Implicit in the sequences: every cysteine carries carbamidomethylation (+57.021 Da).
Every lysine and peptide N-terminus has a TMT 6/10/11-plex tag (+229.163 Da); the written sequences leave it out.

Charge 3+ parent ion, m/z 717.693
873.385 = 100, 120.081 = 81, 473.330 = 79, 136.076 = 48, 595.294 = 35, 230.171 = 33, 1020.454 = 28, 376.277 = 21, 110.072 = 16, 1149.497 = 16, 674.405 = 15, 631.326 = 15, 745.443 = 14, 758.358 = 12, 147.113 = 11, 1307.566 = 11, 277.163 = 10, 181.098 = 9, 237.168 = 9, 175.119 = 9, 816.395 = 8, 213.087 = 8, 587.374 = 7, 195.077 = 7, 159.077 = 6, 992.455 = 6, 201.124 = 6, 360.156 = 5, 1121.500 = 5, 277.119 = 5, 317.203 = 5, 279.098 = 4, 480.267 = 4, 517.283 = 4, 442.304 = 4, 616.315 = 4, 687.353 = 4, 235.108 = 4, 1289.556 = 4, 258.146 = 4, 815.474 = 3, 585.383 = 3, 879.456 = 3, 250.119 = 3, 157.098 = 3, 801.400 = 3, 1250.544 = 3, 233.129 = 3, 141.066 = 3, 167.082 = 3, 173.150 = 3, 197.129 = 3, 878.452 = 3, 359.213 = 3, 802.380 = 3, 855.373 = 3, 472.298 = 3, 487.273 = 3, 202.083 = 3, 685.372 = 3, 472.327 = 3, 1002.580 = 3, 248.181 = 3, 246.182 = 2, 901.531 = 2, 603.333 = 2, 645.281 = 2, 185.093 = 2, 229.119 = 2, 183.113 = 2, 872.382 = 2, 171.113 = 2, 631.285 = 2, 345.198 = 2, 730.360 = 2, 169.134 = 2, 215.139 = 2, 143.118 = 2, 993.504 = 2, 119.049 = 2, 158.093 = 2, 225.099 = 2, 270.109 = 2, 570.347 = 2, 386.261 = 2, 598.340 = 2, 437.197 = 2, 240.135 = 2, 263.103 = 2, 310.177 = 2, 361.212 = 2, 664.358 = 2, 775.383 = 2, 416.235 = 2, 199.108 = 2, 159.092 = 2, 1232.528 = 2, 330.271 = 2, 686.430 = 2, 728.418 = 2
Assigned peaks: 120.08 imm(F), 136.08 imm(Y), 141.07 internal TG-H2O, 143.12 internal VA-CO, 157.10 internal GV, 159.08 internal TG, 171.11 internal VA, 202.08 internal SN, 230.17 cleaved tag, 235.11 internal DF-CO, 237.17 y2²⁺, 240.14 internal TGV-H2O, 258.15 internal TGV, 263.10 internal DF, 277.12 internal FE, 279.10 internal YD, 317.20 b1, 376.28 y1, 473.33 y2, 480.27 b2, 570.35 y3-NH3, 587.37 y3, 595.29 b3, 674.41 y4, 728.42 y5-NH3, 730.36 a4, 745.44 y5, 758.36 b4, 855.37 b5-H2O, 873.39 b5, 901.53 y7, 992.46 a6, 1002.58 y8, 1020.45 b6, 1121.50 a7, 1149.50 b7, 1232.53 b8-H2O, 1250.54 b8, 1289.56 b9-H2O, 1307.57 b9
Top hit: SYDYDFETGVASNPK
Confidence in the match: confident
Also possible: none
Modified residues: only the fixed ones
Intensity explained: 72%
Backbone bonds with an ion: 14 of 14
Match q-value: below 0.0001

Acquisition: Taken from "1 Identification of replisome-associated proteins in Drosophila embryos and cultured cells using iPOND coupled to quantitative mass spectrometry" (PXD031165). The specimen is from Drosophila melanogaster. Sample details: extract: iPOND streptavidin pull-down of EdU-labelled nascent chromatin; multiplexed conditions: EdU pulse and thymidine chase replicates. Protease: trypsin. Fragmented by HCD.